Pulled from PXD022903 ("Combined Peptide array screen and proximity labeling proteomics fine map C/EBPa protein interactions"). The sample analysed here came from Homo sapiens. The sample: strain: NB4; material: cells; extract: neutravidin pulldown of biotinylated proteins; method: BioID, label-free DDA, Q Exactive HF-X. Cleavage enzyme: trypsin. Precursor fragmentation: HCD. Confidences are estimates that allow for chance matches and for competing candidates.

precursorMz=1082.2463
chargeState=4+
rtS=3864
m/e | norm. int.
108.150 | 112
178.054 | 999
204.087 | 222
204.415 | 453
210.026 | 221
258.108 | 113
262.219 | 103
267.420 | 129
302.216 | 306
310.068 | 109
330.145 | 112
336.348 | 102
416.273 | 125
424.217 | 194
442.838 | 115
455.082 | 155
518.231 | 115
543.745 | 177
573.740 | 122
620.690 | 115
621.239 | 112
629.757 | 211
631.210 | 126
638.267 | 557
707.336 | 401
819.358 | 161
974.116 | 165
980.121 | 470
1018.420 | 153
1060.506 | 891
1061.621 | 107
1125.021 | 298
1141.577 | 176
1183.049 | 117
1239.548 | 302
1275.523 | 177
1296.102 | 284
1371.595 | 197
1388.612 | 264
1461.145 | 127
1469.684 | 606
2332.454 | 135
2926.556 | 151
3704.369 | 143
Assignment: (+42.01)-M(+15.99)NQTDKNQQEIPSYLNDEPPEGSMKDHPQQQPGMLSR
How sure: 90%
Calculated monoisotopic mass: 4324.9423 Da | Mass error: +3.2 ppm | Backbone bonds with an ion: 9 of 36 | Protein: Transmembrane protein 263 (TMEM263, Q8WUH6) | Residues: 1-37 | Stretches of unproven order: M1-Q8, P12-Y14, N16-D17, P19-H27, P28-R37
Annotation: 1060.506 [y19(2+)], 1469.684 [y26(2+)], 638.267 [b10(2+)], 980.121 [y26(3+)], 707.336 [y19(3+)], 1239.548 [y22(2+)], 1125.021 [y20(2+)], 1296.102 [y23(2+)], 1388.612 [b11], 629.757 [b10-NH3(2+)], 1371.595 [b11-NH3], 1275.523 [b10], 1141.577 [y10], 1018.420 [b8], 1461.145 [y26-NH3(2+)], 631.210 [b5-NH3], 573.740 [b9(2+)], 258.108 [internal QE]